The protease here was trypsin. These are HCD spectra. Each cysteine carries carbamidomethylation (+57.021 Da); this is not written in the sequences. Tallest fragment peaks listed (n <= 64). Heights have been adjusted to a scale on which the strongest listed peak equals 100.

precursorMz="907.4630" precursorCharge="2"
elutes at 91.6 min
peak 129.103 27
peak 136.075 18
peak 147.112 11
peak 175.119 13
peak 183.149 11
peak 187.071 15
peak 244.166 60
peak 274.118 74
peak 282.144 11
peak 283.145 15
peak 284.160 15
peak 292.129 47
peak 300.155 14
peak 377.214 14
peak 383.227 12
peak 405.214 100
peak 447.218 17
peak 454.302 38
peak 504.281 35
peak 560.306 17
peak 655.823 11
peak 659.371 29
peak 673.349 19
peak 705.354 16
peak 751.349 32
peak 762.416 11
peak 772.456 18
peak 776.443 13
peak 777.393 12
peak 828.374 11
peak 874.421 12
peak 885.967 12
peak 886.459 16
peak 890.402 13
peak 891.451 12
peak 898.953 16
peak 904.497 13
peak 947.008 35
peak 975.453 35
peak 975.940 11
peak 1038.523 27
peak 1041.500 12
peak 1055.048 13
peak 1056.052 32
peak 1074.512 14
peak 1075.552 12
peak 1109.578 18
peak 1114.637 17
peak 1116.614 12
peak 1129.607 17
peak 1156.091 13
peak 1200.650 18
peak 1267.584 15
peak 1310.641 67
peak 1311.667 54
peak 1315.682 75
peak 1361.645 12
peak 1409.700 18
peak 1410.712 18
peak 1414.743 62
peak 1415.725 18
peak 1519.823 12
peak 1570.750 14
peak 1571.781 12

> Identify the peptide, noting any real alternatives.
(+43.01)-TFLVNSAFDGHQPLPK [very high]

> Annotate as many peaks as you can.
147.112 -> y1, 244.166 -> y2, 454.302 -> y4, 776.443 -> y7, 891.451 -> y8, 1038.523 -> y9, 1109.578 -> y10, 1310.641 -> y12, 655.823 -> y12^2+, 1409.700 -> y13, 292.129 -> b2, 405.214 -> b3, 504.281 -> b4, 705.354 -> b6, 1570.750 -> b14, 129.103 -> y1-H2O, 274.118 -> b2-H2O, 377.214 -> a3, 898.953 -> p-NH3^2+, 1410.712 -> y13 M+1

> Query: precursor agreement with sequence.
The deviation from the calculated m/z of 907.4652 is -2.4 ppm.

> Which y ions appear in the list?
y1, y2, y4, y7, y8, y9, y10, y12 and y13.